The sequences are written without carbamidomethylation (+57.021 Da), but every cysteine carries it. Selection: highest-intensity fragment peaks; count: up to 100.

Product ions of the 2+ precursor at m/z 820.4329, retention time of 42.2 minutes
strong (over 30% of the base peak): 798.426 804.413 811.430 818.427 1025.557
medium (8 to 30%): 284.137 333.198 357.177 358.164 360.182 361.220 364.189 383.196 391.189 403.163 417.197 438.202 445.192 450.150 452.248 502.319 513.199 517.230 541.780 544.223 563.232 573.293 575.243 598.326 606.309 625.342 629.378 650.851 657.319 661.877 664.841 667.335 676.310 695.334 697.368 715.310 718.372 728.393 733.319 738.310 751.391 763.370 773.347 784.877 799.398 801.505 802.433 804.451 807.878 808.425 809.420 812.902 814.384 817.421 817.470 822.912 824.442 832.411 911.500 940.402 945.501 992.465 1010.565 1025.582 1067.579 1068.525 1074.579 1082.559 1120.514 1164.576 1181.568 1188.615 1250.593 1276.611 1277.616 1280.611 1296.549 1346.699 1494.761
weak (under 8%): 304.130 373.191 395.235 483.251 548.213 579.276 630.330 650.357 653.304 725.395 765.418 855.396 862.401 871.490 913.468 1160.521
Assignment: TSEVRPELLYGTFK
Confidence: probable
Mods: none; Chemical formula: C75H118N18O23; Monoisotopic mass: 1638.8617 Da; Intensity explained: 17%; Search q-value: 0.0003
Fragment ions:
| m/z | ion |
|---|---|
| 391.189 | b(7)-H2O 2+ |
| 395.235 | y(3) |
| 417.197 | b(4) |
| 452.248 | y(4) |
| 573.293 | b(5) |
| 661.877 | y(11) 2+ |
| 664.841 | b(12)-H2O 2+ |
| 728.393 | y(6) |
| 799.398 | b(7) |
| 811.430 | prec-H2O 2+ |
| 824.442 | y(7)-NH3 |
| 1025.557 | b(9) |
| 1067.579 | y(9) |
| 1188.615 | b(10) |
| 1346.699 | b(12) |

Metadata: This one is from Arabidopsis thaliana. Sample details: extract: IgG bead affinity purification, in-gel tryptic digest. Enzyme: trypsin. Instrument of acquisition: maXis.